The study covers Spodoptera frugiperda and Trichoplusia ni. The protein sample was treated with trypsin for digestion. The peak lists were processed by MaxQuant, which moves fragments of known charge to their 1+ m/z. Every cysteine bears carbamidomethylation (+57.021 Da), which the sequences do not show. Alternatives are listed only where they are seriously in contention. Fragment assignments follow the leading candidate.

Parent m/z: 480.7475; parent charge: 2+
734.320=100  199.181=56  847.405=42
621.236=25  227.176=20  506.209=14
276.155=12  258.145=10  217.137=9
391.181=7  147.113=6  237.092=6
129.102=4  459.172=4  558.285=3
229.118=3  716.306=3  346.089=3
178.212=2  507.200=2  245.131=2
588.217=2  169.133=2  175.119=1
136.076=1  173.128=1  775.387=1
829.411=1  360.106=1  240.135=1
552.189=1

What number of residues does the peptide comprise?
8 residues long.

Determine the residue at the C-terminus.
Lysine, i.e. K.

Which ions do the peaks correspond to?
y(1)-H2O = 129.10, y(1) = 147.11, a(2) = 199.18, b(2) = 227.18, int. LD = 229.12, y(2)-H2O = 258.15, y(2) = 276.16, int. DDD = 346.09, int. DDE = 360.11, y(3) = 391.18, int. LDDD = 459.17, y(4) = 506.21, y(5) = 621.24, y(6)-H2O = 716.31, y(6) = 734.32, y(7) = 847.41

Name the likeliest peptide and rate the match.
ILLDDDEK
Reliability: 99%

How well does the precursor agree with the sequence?
Calculated m/z: 480.7478; error: -0.7 ppm.

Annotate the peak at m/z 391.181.
That peak, m/z 391.181, is y(3): the last 3 residues (DEK), charge 1+.

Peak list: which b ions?
b2.

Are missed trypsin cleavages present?
No.